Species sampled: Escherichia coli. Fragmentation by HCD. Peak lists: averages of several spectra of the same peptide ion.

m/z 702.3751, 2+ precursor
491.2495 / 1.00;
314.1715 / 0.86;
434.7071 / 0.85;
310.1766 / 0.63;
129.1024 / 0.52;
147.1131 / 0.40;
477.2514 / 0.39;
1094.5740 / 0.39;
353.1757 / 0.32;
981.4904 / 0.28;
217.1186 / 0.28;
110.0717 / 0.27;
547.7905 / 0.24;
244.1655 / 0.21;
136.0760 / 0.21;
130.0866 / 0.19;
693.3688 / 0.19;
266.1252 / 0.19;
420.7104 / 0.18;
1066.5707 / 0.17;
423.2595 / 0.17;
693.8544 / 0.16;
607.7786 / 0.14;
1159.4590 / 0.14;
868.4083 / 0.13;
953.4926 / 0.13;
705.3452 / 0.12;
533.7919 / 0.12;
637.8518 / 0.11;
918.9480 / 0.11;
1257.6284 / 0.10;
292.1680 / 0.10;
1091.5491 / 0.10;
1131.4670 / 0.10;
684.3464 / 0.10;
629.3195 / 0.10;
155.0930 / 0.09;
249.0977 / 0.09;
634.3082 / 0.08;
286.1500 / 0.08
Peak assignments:
| m/z | ion |
|---|---|
| 110.0717 | H immonium |
| 129.1024 | y1-H2O |
| 130.0866 | y1-NH3 |
| 136.0760 | Y immonium |
| 147.1131 | y1 |
| 286.1500 | b2 |
| 292.1680 | y2-H2O |
| 310.1766 | y2 |
| 353.1757 | b6++ |
| 423.2595 | y3 |
| 434.7071 | b7++ |
| 491.2495 | b8++ |
| 547.7905 | b9++ |
| 629.3195 | b10++ |
| 634.3082 | b5 |
| 637.8518 | y10++ |
| 693.3688 | precursor-H2O++ |
| 693.8544 | precursor-NH3++ |
| 705.3452 | b6 |
| 868.4083 | b7 |
| 953.4926 | a8 |
| 981.4904 | b8 |
| 1066.5707 | a9 |
| 1094.5740 | b9 |
| 1257.6284 | b10 |
Top candidate: ERNPHAYIIYK
Est. probability: 99%
Not ruled out: none close
Elemental formula: C65H98N18O17
Calculated mass: 1402.7357 Da
Bonds covered: 8 of 10